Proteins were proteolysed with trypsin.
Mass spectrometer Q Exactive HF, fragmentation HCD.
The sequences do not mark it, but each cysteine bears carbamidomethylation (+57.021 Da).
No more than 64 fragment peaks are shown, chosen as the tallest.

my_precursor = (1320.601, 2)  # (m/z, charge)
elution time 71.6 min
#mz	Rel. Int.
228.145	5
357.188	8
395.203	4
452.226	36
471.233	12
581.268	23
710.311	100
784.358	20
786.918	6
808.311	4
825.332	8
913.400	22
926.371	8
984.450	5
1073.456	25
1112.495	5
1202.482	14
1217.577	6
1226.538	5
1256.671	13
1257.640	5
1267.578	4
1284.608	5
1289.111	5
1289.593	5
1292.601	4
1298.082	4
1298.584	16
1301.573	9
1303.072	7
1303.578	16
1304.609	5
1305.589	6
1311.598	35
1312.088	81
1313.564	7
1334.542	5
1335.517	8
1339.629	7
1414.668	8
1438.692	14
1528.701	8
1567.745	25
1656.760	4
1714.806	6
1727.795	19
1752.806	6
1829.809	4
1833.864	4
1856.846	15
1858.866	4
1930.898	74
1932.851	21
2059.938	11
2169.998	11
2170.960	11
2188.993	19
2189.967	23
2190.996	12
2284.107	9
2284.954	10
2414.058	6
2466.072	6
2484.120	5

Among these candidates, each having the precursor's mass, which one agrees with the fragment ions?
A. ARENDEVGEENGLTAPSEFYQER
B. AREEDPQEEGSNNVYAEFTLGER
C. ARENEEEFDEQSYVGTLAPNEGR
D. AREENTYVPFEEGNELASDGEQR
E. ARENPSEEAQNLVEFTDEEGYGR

E: ARENPSEEAQNLVEFTDEEGYGR. Matching the b and y ions to the spectrum gives 5 for A, 3 for B, 5 for C, 3 for D and 31 for E.

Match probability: 0.99
Explained peaks: 228.145: b2, 357.188: b3, 395.203: y3, 452.226: y4, 471.233: b4, 581.268: y5, 710.311: y6, 784.358: b7, 808.311: y7-NH3, 825.332: y7, 913.400: b8, 926.371: y8, 984.450: b9, 1073.456: y9, 1112.495: b10, 1202.482: y10, 1226.538: b11, 1301.573: y11, 1311.598: parent-H2O²⁺, 1312.088: parent-NH3²⁺, 1339.629: b12, 1414.668: y12, 1438.692: b13, 1528.701: y13, 1567.745: b14, 1656.760: y14, 1714.806: b15, 1727.795: y15, 1856.846: y16, 1930.898: b17, 2059.938: b18, 2169.998: y19, 2170.960: b19-H2O, 2188.993: b19, 2466.072: b22